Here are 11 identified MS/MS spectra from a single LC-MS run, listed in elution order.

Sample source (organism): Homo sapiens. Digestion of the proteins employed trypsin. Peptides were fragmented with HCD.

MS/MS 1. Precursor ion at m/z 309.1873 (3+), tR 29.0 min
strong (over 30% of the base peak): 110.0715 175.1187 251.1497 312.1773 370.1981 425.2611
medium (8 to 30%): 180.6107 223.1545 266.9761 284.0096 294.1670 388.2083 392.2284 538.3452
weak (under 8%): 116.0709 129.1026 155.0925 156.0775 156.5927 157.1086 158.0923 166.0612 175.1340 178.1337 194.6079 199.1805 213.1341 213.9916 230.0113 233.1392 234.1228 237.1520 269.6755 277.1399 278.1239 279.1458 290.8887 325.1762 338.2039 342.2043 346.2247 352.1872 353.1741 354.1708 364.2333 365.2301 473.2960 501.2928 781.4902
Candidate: HLHILHR
P(correct): 0.98
Molecular formula: C42H68N16O8
Source protein: Zinc finger protein 219 (ZNF219, Q9P2Y4)
Position in protein: 181-187
Identified fragments:
370.20,b3-H2O
425.26,y3
175.12,y1
110.07,immonium H
251.15,b2
312.18,y2
388.21,b3
223.15,a2
538.35,y4
294.17,y2-H2O
194.61,b3++
501.29,b4
233.14,b2-H2O
338.20,y5++
158.09,y1-NH3
364.23,int(LHI)
156.59,y2++
213.13,y3++
157.11,y1-H2O
473.30,a4
269.68,y4++

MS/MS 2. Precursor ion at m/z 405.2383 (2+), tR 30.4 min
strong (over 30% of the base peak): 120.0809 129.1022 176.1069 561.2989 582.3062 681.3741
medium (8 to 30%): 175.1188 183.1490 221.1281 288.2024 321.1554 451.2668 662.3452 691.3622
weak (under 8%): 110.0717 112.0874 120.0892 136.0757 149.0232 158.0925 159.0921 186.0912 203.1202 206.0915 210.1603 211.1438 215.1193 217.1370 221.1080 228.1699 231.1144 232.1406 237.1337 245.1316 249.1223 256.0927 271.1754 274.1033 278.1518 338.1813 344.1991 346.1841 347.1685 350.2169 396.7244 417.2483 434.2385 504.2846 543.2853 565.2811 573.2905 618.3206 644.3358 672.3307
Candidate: KVMIYR
P(correct): 0.99
Molecular formula: C37H64N10O8S
Identified fragments:
582.31,y4
681.37,y5
175.12,y1
321.16,y2-NH3
451.27,y3
211.14,b2-NH3
396.72,precursor-NH3++
136.08,immonium Y
158.09,y1-NH3
338.18,y2
231.11,int(VM)
565.28,y4-NH3
434.24,y3-NH3
245.13,int(MI)
217.14,int(MI-CO)
210.16,b2-H2O
203.12,int(VM-CO)
228.17,b2
112.09,immonium R-NH3
344.20,int(VMI)

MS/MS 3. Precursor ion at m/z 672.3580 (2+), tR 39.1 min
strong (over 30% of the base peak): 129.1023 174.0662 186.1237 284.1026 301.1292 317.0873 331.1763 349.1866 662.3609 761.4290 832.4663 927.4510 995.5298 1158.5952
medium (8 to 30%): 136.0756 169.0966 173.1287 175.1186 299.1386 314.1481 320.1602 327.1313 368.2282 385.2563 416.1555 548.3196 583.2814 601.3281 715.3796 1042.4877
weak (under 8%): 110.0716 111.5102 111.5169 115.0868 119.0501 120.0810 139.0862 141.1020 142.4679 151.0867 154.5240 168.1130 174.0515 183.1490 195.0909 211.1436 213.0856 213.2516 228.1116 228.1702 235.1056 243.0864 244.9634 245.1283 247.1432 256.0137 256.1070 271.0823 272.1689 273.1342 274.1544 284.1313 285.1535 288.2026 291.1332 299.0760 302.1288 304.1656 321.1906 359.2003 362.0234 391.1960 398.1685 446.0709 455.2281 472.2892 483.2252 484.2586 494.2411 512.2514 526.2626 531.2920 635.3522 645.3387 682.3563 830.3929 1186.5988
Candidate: GKYYAVNYPLR
P(correct): 0.99
Molecular formula: C64H94N16O16
Source protein: Histone deacetylase 1 (HDAC1, Q13547)
Position in protein: 219-229
Identified fragments:
995.53,y8
832.47,y7
1158.60,y9
186.12,b2
761.43,y6
662.36,y5
349.19,b3
331.18,b3-H2O
175.12,y1
385.26,y3
136.08,immonium Y
299.14,int(YY-CO)
368.23,y3-NH3
548.32,y4
327.13,int(YY)
169.10,b2-NH3
583.28,b5
512.25,b4
645.34,y5-NH3
484.26,a4
455.23,int(KYY)
183.15,int(PL-CO)
531.29,y4-NH3
398.17,int(YYA)
494.24,b4-H2O
682.36,b6
321.19,a3
288.20,y2
526.26,int(KYYA)
285.15,int(AVN)
211.14,int(PL)
235.11,int(YA)
168.11,b2-H2O

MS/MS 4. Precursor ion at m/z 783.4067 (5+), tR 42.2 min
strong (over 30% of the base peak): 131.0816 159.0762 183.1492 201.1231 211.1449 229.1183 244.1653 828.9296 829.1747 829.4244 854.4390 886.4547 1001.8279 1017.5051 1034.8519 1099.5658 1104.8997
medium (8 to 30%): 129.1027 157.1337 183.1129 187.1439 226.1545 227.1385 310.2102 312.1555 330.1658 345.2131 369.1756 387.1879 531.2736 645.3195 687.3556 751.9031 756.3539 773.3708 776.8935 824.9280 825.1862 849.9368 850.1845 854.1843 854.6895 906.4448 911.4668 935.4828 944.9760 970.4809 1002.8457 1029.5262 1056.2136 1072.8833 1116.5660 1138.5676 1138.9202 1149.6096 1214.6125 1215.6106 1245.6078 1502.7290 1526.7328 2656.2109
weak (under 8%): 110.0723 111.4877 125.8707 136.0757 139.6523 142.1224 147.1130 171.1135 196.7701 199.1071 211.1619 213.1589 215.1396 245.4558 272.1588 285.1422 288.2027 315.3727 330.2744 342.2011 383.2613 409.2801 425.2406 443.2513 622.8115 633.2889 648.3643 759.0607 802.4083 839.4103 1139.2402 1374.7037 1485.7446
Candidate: SAIDLTPIVVEDKEEKKEEEEKKEVMLQNGETPK
P(correct): 0.99
Molecular formula: C168H282N42O62S
Source protein: Chromodomain-helicase-DNA-binding protein 4 (CHD4, Q14839)
Position in protein: 1648-1681
Identified fragments:
131.08,a2
229.12,y4-NH3++
1104.90,y28+++
183.15,int(PI-CO)
159.08,b2
244.17,y2
886.45,y8
211.14,int(PI)
1017.51,y9
1034.85,y26+++
1001.83,y25+++
645.32,y6
330.17,int(DLT)
1245.61,y11
387.19,b4
773.37,y7
227.14,y2-NH3
1116.57,y10
944.98,y16++
129.10,y1-H2O
310.21,int(PIV)
345.21,y3
1138.57,y29+++
187.14,int(LT-CO)
687.36,y12++
226.15,y2-H2O
531.27,y5
369.18,b4-H2O
1214.61,y31+++
312.16,int(DLT-H2O)
756.35,y7-NH3
443.25,int(IDLT)
342.20,int(IDL)
409.28,int(PIVV)
215.14,int(LT)
147.11,y1
272.16,b3
199.11,int(TP)
213.16,int(IV)
171.11,int(TP-CO)

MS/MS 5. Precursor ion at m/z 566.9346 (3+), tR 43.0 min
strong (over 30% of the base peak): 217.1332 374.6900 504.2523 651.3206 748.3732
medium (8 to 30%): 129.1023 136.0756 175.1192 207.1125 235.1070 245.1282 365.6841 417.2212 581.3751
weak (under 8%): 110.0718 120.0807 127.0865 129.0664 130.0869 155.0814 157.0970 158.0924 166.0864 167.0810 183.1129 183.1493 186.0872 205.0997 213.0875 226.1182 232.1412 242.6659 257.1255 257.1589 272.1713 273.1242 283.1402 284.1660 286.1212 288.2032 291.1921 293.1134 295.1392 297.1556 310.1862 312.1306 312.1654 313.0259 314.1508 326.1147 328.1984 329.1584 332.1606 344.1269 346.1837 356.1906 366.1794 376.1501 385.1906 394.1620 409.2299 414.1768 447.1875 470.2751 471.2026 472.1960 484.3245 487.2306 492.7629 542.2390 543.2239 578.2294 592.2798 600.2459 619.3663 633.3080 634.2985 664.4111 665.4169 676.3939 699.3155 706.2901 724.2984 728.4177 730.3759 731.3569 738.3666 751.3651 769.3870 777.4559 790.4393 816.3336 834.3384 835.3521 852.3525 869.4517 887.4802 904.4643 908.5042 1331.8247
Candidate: AYETMAGAGVPFSANGR
P(correct): 0.99
Molecular formula: C73H111N21O24S
Source protein: Metastasis-associated protein MTA2 (MTA2, O94776)
Position in protein: 561-577
Identified fragments:
748.37,y7
504.25,y5
651.32,y6
217.13,int(PF-CO)
374.69,y7++
207.11,a2
136.08,immonium Y
245.13,int(PF)
235.11,b2
175.12,y1
365.68,y7-H2O++
417.22,y4
129.10,int(GV-CO)
834.34,b9-H2O
120.08,immonium F
366.18,y7-NH3++
332.16,int(PFS)
706.29,b7-H2O
633.31,y6-H2O
724.30,b7
487.23,y5-NH3
634.30,y6-NH3
257.13,int(AGAG)
904.46,y9
346.18,y3
578.23,b5-H2O
394.16,int(YET)
186.09,int(AN)
447.19,b4-H2O
329.16,y3-NH3
158.09,y1-NH3
129.07,int(AG)
157.10,int(GV)
852.35,b9
314.15,int(PFS-H2O)
293.11,int(YE)
232.14,y2
376.15,int(YET-H2O)

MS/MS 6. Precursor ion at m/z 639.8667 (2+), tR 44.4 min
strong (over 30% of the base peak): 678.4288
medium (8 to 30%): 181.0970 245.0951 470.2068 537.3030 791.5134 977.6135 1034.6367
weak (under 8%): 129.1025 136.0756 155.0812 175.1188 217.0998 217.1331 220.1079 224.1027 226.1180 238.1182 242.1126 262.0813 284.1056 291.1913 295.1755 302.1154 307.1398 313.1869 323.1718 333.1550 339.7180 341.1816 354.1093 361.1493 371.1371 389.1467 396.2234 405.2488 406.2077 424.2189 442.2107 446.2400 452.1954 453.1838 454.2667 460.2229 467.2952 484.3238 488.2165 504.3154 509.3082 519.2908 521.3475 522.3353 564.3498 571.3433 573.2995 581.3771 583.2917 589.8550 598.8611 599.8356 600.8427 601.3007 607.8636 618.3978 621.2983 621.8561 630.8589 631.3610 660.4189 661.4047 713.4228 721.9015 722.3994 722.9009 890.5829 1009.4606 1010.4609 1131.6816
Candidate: M(+15.99)PGSVIPPPLVR
P(correct): 0.99
Molecular formula: C58H99N15O15S
Source protein: Transcriptional repressor p66-alpha (GATAD2A, Q86YP4)
Position in protein: 214-225
Identified fragments:
678.43,y6
791.51,y7
181.10,b2-CH4SO
245.10,b2
977.61,y9
1034.64,y10
537.30,b6-CH4SO
470.21,b5-H2O
890.58,y8
581.38,y5
175.12,y1
661.40,y6-NH3
339.72,y6++
488.22,b5
371.14,b4-H2O
484.32,y4
424.22,b5-CH4SO
607.86,precursor-CH4SO++
631.36,precursor-H2O++ isotope
302.12,b3
630.86,precursor-H2O++
238.12,b3-CH4SO
341.18,int(PGSV)
284.11,b3-H2O
583.29,b6-H2O
460.22,a5
504.32,int(PPPLV)
1131.68,y11
224.10,int(PGS-H2O)
601.30,b6
509.31,y10-NH3++
389.15,b4
242.11,int(PGS)
217.10,a2
405.25,int(IPPP)
454.27,int(PGSVI)
564.35,y5-NH3
467.30,y4-NH3
155.08,int(PG)

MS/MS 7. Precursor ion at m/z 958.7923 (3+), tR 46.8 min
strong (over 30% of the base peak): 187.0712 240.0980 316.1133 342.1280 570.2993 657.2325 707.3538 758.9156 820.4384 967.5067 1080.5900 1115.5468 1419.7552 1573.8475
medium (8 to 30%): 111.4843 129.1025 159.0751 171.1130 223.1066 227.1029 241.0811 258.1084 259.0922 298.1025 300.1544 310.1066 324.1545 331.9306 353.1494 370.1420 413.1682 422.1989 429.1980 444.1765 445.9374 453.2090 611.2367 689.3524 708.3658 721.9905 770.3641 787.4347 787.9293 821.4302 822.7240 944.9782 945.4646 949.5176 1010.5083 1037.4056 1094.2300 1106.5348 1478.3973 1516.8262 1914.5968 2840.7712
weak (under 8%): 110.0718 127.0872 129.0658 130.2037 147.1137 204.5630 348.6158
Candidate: IGEEQSPEDAEDGPPELLFIHGGHTAK at M+1
P(correct): 0.90
Molecular formula: C125H189N33O45
Source protein: Histone-binding protein RBBP4 (RBBP4, Q09028)
Position in protein: 350-376
Identified fragments:
707.35,y7
967.51,y9
1115.55,y21++
570.30,y6
657.23,int(PEDAED)
820.44,y8
187.07,int(GE)
316.11,int(GEE)
342.13,int(PED)
1080.59,y10
1573.85,y15
1419.76,y13
240.10,int(EQ-H2O)
758.92,y14++
258.11,int(EQ)
324.15,int(PPE)
1106.53,y21-H2O++
227.10,int(PE)
787.93,y15++ isotope
429.20,b4
689.35,y7-H2O
1516.83,y14
944.98,y18++
241.08,int(EE-H2O)
787.43,y15++
413.17,int(PEDA)
300.15,b3
298.10,int(GEE-H2O)
129.10,y1-H2O
259.09,int(EE)
159.08,int(GE-CO)
171.11,b2
110.07,immonium H
147.11,y1

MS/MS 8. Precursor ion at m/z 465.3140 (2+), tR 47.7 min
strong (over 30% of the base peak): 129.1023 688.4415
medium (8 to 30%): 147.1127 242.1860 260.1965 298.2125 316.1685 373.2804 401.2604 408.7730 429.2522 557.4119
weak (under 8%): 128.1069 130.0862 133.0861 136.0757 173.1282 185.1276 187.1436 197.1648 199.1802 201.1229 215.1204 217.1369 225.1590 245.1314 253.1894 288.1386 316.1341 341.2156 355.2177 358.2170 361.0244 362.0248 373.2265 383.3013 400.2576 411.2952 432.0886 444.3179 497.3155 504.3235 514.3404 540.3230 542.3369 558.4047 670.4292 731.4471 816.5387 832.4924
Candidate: LKMLALLK
P(correct): 0.99
Molecular formula: C44H84N10O9S
Source protein: Transcriptional repressor p66-beta (GATAD2B, Q8WXI9)
Position in protein: 43-50
Identified fragments:
129.10,y1-H2O
688.44,y6
316.17,int(MLA)
429.25,int(MLAL)
260.20,y2
242.19,b2
147.11,y1
298.21,int(LAL)
373.28,y3
408.77,y7++
400.26,y7-NH3++
245.13,int(ML)
444.32,y4
130.09,y1-NH3
816.54,y7
373.23,b3
670.43,b6
411.30,int(LALL)
217.14,int(ML-CO)
185.13,int(LA)
540.32,b5-NH3
225.16,b2-NH3
355.22,b3-H2O

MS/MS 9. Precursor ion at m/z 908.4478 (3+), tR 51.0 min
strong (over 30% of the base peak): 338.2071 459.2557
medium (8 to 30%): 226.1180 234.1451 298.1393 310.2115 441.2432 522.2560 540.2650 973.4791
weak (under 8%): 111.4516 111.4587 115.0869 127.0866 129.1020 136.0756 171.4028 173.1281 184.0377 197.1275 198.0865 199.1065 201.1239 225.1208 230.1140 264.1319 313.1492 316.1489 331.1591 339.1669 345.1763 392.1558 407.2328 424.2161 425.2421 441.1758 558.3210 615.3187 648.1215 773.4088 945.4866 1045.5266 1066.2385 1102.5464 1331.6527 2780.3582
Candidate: QLLSDYGPPSLGYTQGTGNSQVPQSK at M+1
P(correct): 0.90
Molecular formula: C118H184N32O42
Source protein: Cyclin-dependent kinase 2-associated protein 1 (CDK2AP1, O14519)
Position in protein: 37-62
Identified fragments:
459.26,y4
338.21,b3-NH3
226.12,int(PQ)
234.15,y2
973.48,y19++
540.27,b5-NH3
298.14,int(LSD-H2O)
441.24,y4-H2O
136.08,immonium Y
558.32,y5
316.15,int(LSD)
313.15,int(PQS)
1102.55,y11
425.24,b4-NH3
773.41,y7
1045.53,y10
230.11,int(TQ)
1331.65,y13
339.17,int(GPPS)
129.10,y1-H2O
345.18,y3-NH3
173.13,int(LS-CO)
225.12,b2-NH3
201.12,int(LS)
197.13,int(VP)

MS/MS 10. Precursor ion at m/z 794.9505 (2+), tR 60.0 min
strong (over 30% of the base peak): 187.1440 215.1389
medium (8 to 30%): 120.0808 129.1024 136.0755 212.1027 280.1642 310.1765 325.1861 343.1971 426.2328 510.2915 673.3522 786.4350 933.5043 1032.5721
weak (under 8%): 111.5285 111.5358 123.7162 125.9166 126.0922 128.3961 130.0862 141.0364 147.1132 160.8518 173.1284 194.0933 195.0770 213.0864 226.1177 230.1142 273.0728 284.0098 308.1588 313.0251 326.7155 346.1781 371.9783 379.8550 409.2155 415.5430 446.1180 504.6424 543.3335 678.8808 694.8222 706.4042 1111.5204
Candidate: TIQTIVFLYSLYK
P(correct): 0.99
Molecular formula: C78H121N15O20
Source protein: Chromodomain-helicase-DNA-binding protein 3 (CHD3, Q12873)
Position in protein: 768-780
Identified fragments:
187.14,a2
215.14,b2
933.50,y7
212.10,int(QT-H2O)
1032.57,y8
673.35,y5
136.08,immonium Y
120.08,immonium F
129.10,y1-H2O
325.19,b3-H2O
510.29,y4
786.44,y6
310.18,y2
426.23,b4-H2O
343.20,b3
230.11,int(QT)
130.09,y1-NH3
678.88,y11-H2O++
147.11,y1

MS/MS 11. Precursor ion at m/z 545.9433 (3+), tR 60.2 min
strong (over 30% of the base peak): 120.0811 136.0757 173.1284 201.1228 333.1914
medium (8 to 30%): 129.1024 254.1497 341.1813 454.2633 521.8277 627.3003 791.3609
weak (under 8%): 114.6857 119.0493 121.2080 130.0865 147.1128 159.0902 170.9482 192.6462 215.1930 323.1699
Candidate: SLASIVQFYYMWK
P(correct): 0.90
Molecular formula: C80H114N16O19S
Source protein: Metastasis-associated protein MTA2 (MTA2, O94776)
Position in protein: 299-311
Identified fragments:
173.13,a2
136.08,immonium Y
120.08,immonium F
201.12,b2
333.19,y2
341.18,b4-H2O
454.26,b5-H2O
627.30,y4
129.10,y1-H2O
254.15,b3-H2O
147.11,y1
159.09,immonium W
130.09,y1-NH3